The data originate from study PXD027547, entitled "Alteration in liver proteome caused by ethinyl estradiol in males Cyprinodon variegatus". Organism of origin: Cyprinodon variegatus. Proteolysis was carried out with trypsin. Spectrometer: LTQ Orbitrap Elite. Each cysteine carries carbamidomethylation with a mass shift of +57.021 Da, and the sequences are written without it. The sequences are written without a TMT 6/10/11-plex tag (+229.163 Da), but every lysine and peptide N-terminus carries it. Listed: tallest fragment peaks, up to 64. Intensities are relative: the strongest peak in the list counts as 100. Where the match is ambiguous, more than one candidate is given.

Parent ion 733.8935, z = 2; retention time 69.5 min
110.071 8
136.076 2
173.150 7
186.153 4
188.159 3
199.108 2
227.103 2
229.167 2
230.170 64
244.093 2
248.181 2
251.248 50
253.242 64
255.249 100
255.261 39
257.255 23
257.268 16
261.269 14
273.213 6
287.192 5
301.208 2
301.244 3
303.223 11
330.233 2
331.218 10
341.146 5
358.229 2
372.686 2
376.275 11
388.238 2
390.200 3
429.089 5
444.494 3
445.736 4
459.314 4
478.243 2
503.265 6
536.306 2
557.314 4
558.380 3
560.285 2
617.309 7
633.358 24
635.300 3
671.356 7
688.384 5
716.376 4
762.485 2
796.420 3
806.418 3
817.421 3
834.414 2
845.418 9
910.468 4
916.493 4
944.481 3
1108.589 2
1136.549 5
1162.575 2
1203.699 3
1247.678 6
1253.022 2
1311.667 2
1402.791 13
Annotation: y1 +K 376.275, y2 +C 536.306, y3 +P 633.358, y4 +Y 796.420, y5 +N 910.468, y7 +PE 1136.549, b1 +T 331.218, b3 +PE 557.314, b4 +N 671.356, b5 +Y 834.414, y4-17^2 390.200, a1 303.223, a5 806.418, immonium Y 136.076, tag ion 230.170
Top candidate: TPENYPCK
How sure: 90%
Calculated monoisotopic mass: 1465.7641 Da | Matched intensity: 25% | Protein: Plasminogen (A0A3Q2D697) | Position in protein: 310-317 | Precursor neutral mass: 1465.772 Da | Residues whose order the peaks leave open: P2-E3